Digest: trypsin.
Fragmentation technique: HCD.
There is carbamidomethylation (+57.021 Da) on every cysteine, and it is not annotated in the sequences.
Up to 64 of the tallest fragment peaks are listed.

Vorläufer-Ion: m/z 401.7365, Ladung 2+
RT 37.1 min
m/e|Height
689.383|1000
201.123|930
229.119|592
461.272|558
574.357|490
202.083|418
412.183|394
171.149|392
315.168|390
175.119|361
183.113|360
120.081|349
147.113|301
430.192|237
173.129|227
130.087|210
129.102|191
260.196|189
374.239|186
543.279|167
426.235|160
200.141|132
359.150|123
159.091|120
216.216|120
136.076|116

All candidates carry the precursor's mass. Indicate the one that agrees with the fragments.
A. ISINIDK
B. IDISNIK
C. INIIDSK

The answer is B, IDISNIK.

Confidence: high
Peaks accounted for: 147.113 is y1; 260.196 is y2; 374.239 is y3; 461.272 is y4; 574.357 is y5; 689.383 is y6; 229.119 is b2; 543.279 is b5; 129.102 is y1-18; 130.087 is y1-17; 201.123 is a2; 202.083 is internal SN; 315.168 is internal ISN; 430.192 is internal DISN